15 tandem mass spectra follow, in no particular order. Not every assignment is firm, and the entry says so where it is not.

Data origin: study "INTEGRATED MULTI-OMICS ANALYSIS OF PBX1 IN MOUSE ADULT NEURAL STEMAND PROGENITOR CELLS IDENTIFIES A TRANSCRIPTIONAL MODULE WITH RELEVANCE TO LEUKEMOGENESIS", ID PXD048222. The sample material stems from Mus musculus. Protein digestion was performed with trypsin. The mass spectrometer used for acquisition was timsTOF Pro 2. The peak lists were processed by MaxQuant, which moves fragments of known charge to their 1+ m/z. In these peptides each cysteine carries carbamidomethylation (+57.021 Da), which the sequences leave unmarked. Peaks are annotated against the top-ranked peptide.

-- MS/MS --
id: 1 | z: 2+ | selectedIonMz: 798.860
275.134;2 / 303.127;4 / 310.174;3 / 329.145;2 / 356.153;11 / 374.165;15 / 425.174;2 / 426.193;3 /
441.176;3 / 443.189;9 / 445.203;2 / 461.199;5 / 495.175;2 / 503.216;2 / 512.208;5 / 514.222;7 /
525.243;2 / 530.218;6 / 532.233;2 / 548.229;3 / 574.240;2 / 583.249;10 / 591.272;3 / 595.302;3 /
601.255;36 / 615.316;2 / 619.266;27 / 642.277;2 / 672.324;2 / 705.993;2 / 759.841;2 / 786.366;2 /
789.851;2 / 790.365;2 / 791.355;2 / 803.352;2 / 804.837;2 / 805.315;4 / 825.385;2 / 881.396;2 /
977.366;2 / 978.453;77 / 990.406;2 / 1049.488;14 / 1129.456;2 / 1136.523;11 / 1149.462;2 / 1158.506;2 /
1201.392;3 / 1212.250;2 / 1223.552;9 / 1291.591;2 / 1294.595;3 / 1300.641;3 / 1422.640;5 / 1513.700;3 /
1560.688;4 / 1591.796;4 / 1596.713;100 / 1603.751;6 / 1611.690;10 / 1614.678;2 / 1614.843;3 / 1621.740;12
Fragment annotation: {"a4": 275.134, "b4": 303.127, "y2": 310.174, "int(GDGV)": 329.145, "b5-H2O": 356.153, "b5": 374.165, "b6-H2O": 443.189, "b6": 461.199, "y11(2+)": 525.243, "b7-H2O": 530.218, "b7": 548.229, "a8": 591.272, "y5": 595.302, "b8-H2O": 601.255, "b8": 619.266, "prec-H2O(2+)": 789.851, "y9": 881.396, "y10": 978.453, "y11": 1049.488, "y12": 1136.523, "b15": 1158.506, "y13": 1223.552, "y14": 1294.595, "y16": 1422.640, "prec": 1596.713}
Proposed peptides:
1) SSGAASSAPGGGDGVEYK | 99%
Modified residues: none; Bond coverage: 10 of 17; Organism: Mus musculus

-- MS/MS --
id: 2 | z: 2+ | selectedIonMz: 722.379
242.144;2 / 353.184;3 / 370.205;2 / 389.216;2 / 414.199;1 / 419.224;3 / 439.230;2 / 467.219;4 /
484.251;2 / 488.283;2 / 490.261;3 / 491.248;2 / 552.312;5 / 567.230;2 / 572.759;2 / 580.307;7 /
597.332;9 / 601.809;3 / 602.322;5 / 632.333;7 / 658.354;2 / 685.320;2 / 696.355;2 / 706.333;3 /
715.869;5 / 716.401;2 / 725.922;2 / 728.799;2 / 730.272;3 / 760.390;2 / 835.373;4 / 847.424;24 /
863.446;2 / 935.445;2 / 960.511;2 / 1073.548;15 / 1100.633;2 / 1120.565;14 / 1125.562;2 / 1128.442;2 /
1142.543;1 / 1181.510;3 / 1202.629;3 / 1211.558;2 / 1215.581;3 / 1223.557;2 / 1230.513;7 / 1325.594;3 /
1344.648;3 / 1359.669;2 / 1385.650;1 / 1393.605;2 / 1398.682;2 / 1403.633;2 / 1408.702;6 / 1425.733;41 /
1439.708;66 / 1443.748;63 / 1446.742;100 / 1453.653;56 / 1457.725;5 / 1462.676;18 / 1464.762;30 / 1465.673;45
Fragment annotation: {"b3-NH3": 353.184, "b3": 370.205, "y5": 419.224, "b4-NH3": 467.219, "b4": 484.251, "y6": 490.261, "b5-NH3": 580.307, "b5": 597.332, "y13(2+)": 601.809, "y8": 632.333, "y14(2+)": 658.354, "y9": 760.390, "y10": 847.424, "y11": 960.511, "y13": 1202.629, "prec": 1443.748}
Proposed peptides:
1) QLQNISQAAASGGAK | 90%
Modified residues: none; Bond coverage: 9 of 14; Organism: Mus musculus

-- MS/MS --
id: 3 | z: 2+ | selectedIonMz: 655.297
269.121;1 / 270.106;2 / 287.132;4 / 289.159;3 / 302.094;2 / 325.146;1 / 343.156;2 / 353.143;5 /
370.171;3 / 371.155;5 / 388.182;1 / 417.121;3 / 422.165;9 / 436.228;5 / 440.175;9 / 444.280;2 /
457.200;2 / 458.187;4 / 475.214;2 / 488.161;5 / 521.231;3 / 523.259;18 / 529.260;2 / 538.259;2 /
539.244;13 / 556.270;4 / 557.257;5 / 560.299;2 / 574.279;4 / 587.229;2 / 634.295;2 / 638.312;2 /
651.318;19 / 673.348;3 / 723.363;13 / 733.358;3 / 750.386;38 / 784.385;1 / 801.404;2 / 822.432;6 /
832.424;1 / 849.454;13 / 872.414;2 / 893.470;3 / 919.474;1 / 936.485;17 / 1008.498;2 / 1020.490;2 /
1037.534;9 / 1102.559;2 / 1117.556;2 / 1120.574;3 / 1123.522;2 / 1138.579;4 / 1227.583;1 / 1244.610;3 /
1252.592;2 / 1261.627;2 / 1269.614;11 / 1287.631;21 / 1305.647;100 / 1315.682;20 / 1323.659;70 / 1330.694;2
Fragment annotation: {"b3": 302.094, "b4": 417.121, "b5": 488.161, "y5": 560.299, "b6": 587.229, "y6": 723.363, "y7": 822.432, "y8": 893.470, "y9": 1008.498, "y10": 1123.522}
Proposed peptides:
1) DADDAVYELNGK | 90%
Modified residues: none; Bond coverage: 6 of 11; Organism: Mus musculus

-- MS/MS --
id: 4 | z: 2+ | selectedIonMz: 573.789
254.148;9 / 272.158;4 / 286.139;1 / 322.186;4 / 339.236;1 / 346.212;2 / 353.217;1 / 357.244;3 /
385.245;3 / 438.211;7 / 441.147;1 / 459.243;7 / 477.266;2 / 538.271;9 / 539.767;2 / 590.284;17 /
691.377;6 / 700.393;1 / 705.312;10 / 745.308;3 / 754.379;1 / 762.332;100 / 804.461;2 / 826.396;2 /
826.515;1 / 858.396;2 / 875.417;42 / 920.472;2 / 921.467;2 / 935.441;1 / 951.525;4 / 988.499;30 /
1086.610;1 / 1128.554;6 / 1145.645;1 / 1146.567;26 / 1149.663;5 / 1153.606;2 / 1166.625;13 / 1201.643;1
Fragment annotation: {"b3-H2O": 254.148, "b3": 272.158, "int(LGD)": 286.139, "y2": 322.186, "b4": 385.245, "y7(2+)": 438.211, "y3": 459.243, "y9(2+)": 538.271, "y4": 590.284, "y5": 705.312, "y6-NH3": 745.308, "y6": 762.332, "y7-NH3": 858.396, "y7": 875.417, "y8": 988.499, "prec": 1146.567}
Proposed peptides:
1) ASLLGDMHFR | 99%
Modified residues: none; Bond coverage: 8 of 9; Organism: Mus musculus

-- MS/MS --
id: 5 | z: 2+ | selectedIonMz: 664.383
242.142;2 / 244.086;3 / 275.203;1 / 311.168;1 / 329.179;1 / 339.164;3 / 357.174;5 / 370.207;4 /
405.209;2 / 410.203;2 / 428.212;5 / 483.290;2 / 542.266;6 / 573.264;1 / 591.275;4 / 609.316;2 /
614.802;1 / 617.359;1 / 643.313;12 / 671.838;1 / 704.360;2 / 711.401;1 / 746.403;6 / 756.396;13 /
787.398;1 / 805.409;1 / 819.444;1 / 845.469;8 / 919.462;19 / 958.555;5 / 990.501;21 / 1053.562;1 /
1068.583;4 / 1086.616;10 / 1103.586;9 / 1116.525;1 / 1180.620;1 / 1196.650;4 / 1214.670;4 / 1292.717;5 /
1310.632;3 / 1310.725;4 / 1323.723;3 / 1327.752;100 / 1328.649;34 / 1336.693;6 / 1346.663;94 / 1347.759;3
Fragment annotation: {"y2": 275.203, "b3": 370.207, "b4": 483.290, "y5": 617.359, "b6": 711.401, "y6": 746.403, "y7": 845.469, "y8": 958.555, "b9": 1053.562, "y9": 1086.616, "y10-H2O": 1196.650, "y10": 1214.670, "prec": 1327.752}
Proposed peptides:
1) LQQLVENIDKK | 90%
Modified residues: none; Bond coverage: 7 of 10

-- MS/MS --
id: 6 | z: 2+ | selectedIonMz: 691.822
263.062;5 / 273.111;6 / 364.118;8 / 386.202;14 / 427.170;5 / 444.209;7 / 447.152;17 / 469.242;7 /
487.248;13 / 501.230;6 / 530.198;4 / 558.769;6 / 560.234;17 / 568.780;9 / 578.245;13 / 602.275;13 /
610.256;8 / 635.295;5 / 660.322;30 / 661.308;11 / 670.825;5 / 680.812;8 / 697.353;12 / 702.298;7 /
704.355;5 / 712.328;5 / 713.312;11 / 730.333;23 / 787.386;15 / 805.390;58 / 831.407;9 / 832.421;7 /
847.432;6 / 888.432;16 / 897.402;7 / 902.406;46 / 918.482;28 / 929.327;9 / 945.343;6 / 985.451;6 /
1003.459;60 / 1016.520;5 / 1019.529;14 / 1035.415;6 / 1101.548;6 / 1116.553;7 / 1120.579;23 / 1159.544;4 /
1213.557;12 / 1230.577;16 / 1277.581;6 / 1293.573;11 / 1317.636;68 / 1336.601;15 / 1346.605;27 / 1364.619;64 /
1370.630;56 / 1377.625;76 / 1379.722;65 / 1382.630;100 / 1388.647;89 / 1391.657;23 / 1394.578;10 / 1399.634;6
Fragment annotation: {"b3": 364.118, "b4-H2O": 447.152, "b5-H2O": 560.234, "b5": 578.245, "y6": 704.355, "y7-H2O": 787.386, "y7": 805.390, "y8": 918.482, "y9": 1019.529, "y10": 1120.579}
Proposed peptides:
1) DM[Oxidation]TTITEDEIAK | 90%
Modified residues: oxidation on M2; Bond coverage: 5 of 11; Organism: Mus musculus

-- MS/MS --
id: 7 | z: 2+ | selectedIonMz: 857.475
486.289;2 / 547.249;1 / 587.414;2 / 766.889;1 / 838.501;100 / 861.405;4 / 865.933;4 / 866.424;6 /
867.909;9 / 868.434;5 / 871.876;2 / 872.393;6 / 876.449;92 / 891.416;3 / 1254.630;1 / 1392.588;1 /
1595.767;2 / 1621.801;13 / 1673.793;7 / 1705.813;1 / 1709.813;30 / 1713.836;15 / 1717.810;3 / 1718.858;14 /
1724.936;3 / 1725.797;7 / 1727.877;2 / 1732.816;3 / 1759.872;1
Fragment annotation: {"b7": 838.501, "y7": 876.449}
Proposed peptides:
1) IPIRWTAPEAIQYR | 60%

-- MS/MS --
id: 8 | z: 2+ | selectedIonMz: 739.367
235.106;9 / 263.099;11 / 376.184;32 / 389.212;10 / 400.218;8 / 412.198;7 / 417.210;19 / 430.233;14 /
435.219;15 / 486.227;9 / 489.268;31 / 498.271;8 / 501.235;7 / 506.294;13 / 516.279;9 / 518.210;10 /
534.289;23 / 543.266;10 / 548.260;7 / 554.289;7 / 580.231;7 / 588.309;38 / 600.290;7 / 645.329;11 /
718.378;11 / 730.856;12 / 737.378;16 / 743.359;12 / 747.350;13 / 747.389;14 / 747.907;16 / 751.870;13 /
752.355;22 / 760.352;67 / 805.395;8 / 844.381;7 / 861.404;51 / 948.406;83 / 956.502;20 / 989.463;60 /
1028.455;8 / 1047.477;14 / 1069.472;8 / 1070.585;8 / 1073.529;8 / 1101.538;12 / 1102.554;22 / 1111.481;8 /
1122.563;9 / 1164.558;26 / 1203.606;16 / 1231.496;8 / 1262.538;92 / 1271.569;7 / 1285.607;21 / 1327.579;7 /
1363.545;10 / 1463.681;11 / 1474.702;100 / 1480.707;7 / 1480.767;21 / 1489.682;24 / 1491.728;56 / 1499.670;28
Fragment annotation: {"a2": 235.106, "b2": 263.099, "b3": 376.184, "int(IQTG)": 400.218, "y10-H2O(2+)": 486.227, "b4": 489.268, "y11-NH3(2+)": 543.266, "y6": 588.309, "b6": 718.378, "prec-NH3(2+)": 730.856, "y8": 760.352, "y9-NH3": 844.381, "y9": 861.404, "y10": 989.463, "y11": 1102.554, "b13-H2O": 1285.607}
Proposed peptides:
1) DFIIQTGDPTGTGR | 90%
Modified residues: none; Bond coverage: 6 of 13; Organism: Mus musculus

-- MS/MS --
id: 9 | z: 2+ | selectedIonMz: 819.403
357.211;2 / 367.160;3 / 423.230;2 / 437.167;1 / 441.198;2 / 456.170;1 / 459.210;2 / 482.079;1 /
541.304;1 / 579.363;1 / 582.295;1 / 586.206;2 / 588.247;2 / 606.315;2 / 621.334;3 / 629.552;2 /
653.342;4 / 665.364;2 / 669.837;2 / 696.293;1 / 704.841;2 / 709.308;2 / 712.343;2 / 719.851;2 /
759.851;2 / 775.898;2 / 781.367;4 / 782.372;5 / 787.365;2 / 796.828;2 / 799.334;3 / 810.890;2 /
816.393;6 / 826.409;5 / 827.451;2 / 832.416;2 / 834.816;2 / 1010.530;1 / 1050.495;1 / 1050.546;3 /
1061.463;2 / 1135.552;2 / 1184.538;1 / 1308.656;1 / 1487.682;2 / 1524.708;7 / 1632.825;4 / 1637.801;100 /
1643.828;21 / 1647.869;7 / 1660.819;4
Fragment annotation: {"b4-H2O": 441.198, "b4": 459.210, "y4": 579.363, "b5": 588.247, "y11(2+)": 712.343, "prec-NH3(2+)": 810.890, "y8": 1050.546, "y10": 1308.656, "y12": 1524.708, "prec": 1637.801}
Proposed peptides:
1) ITDEEELNDYKLR | 90%
Modified residues: none; Bond coverage: 6 of 12; Organism: Mus musculus

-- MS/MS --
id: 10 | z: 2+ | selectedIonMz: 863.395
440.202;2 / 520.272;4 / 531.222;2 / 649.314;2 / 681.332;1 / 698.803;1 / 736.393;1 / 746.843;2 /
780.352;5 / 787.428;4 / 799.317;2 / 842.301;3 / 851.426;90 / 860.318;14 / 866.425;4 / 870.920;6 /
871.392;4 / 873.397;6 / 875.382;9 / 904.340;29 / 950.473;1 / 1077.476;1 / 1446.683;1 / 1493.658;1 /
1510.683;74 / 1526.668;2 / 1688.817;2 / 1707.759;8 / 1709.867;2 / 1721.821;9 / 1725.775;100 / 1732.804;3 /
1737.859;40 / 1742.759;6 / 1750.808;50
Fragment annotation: {"y5": 520.272, "y6": 649.314, "y13-NH3(2+)": 698.803, "y14-H2O(2+)": 746.843, "y7": 780.352, "b10": 1077.476, "y14-CH4SO": 1446.683, "y14-NH3": 1493.658, "y14": 1510.683, "prec": 1725.775}
Proposed peptides:
1) SQPTAM[Oxidation]NSIMETGNTK | 90%
Modified residues: oxidation on M6; Bond coverage: 4 of 15; Organism: Mus musculus

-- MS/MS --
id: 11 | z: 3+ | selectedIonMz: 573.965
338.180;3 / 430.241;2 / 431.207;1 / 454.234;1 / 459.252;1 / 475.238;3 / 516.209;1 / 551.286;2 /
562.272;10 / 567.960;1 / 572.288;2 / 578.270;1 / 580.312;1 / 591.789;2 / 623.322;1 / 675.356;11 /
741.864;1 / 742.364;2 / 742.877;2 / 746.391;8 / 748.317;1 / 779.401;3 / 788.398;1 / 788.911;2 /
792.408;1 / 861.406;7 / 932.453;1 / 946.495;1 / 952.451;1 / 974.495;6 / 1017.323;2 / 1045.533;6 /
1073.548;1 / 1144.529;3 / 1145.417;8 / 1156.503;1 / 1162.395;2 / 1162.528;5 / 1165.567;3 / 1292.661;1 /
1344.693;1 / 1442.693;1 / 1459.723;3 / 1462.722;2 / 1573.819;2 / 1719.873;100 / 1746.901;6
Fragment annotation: {"y2": 338.180, "y7(2+)": 430.241, "b7(2+)": 431.207, "y3": 475.238, "y4": 562.272, "prec-H2O(3+)": 567.960, "b11(2+)": 623.322, "y5": 675.356, "y6": 746.391, "b7": 861.406, "a8": 946.495, "b8": 974.495, "b9": 1045.533, "y11": 1344.693, "y12-NH3": 1442.693, "y12": 1459.723, "prec": 1719.873}
Proposed peptides:
1) FLDRAEELALSHYR | 99%
Modified residues: none; Bond coverage: 8 of 13; Organism: Mus musculus

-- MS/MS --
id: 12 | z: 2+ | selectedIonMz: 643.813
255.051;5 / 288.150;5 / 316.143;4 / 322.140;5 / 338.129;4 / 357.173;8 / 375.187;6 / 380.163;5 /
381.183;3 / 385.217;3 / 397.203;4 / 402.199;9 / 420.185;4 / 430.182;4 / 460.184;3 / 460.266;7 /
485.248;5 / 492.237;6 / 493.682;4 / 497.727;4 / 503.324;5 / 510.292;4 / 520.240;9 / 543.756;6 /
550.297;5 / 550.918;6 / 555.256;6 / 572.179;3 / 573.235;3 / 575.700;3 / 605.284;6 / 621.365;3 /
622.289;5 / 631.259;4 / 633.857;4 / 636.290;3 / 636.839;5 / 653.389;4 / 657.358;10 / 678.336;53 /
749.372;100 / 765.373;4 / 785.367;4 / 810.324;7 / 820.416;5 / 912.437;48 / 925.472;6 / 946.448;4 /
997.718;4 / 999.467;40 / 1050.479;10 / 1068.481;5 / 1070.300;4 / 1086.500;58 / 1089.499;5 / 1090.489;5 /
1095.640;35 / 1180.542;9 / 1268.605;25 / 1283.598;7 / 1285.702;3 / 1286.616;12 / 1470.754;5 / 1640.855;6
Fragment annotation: {"b3": 288.150, "b4-H2O": 357.173, "b4": 375.187, "b8-H2O": 749.372, "y8": 912.437, "y9": 999.467, "prec": 1286.616}
Proposed peptides:
1) SSLSASHPMVDR | 30%
2) SLSSASHPMVDR | 30%
The peaks leave doubt about the order of one residue pair.

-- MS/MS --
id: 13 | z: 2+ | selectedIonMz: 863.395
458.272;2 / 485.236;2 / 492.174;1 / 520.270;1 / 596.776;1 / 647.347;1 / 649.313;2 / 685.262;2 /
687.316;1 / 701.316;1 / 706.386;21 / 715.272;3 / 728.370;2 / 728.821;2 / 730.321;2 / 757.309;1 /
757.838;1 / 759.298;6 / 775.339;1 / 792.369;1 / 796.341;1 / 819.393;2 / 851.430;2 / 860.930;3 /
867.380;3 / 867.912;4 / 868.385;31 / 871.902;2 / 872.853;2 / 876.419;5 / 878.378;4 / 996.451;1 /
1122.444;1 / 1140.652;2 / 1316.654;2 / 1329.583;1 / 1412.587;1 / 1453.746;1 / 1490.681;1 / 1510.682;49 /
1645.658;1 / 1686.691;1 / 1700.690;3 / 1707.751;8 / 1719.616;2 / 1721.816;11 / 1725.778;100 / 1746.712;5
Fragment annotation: {"b5": 485.236, "y5": 520.270, "y6": 649.313, "b7": 730.321, "y7": 796.341, "y9": 996.451, "y14": 1510.682, "prec": 1725.778}
Proposed peptides:
1) SQPTAMNSIM[Oxidation]ETGNTK | 90%
Modified residues: oxidation on M10; Bond coverage: 6 of 15; Organism: Mus musculus

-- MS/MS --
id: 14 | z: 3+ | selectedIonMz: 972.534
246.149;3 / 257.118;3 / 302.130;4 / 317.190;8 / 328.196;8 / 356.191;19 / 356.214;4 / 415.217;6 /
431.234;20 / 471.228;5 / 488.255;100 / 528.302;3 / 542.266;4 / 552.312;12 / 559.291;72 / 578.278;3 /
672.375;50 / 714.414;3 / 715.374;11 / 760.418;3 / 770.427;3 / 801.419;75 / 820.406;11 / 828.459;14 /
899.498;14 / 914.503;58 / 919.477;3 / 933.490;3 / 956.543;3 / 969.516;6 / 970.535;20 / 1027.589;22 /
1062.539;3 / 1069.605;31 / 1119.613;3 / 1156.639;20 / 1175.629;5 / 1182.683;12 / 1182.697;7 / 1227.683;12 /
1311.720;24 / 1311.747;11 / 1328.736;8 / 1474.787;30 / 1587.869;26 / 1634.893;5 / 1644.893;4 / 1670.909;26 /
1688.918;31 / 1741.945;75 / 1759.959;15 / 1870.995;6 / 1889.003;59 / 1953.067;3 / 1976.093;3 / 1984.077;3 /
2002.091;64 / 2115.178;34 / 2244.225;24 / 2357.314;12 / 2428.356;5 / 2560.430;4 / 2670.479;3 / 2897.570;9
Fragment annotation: {"y3": 317.190, "a5": 328.196, "b5": 356.191, "int(EIL)": 356.214, "int(LTAE)": 415.217, "y4": 431.234, "y5-NH3": 471.228, "y5": 488.255, "y6-NH3": 542.266, "b7": 552.312, "y6": 559.291, "y7": 672.375, "b8": 715.374, "y8": 801.419, "b9": 828.459, "b10": 899.498, "y9": 914.503, "b11": 970.535, "y10": 1027.589, "b12": 1069.605, "y11": 1156.639, "b13": 1182.683, "y12": 1227.683, "b14": 1311.720, "y13": 1328.736, "b15": 1474.787, "b16": 1587.869, "b17-H2O": 1670.909, "b17": 1688.918, "b18-H2O": 1741.945, "b18": 1759.959, "b19-H2O": 1870.995, "b19": 1889.003, "b20-H2O": 1984.077, "b20": 2002.091, "b21": 2115.178, "b22": 2244.225, "b23": 2357.314, "b24": 2428.356, "y24": 2560.430, "b27": 2670.479}
Proposed peptides:
1) VGAGAPVYLAAVLEYLTAEILELAGNAAR | 99%
Modified residues: none; Bond coverage: 22 of 28

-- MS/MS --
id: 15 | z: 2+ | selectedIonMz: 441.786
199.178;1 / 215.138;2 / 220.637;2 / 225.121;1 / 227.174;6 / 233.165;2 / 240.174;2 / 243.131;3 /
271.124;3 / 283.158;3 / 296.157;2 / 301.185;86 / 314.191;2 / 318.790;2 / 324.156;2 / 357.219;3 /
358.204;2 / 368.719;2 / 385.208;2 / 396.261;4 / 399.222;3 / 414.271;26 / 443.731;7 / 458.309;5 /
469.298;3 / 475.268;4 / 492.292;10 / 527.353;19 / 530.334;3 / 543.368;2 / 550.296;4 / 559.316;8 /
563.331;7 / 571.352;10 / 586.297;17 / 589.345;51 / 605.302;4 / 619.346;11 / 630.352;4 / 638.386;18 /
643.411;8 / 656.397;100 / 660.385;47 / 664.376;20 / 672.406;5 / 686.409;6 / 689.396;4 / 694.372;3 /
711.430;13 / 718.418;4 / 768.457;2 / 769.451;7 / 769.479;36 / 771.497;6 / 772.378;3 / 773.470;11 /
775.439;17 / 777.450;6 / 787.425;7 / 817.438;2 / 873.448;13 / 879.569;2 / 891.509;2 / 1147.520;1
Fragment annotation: {"a2": 199.178, "int(LE-CO)": 215.138, "int(LE-H2O)": 225.121, "b2": 227.174, "int(LE)": 243.131, "y3": 301.185, "y4-H2O": 396.261, "y4": 414.271, "b4": 469.298, "y5": 527.353, "y6-H2O": 638.386, "y6": 656.397, "y7": 769.479}
Proposed peptides:
1) LLELLPGK | 90%
Modified residues: none; Bond coverage: 5 of 7; Organism: Mus musculus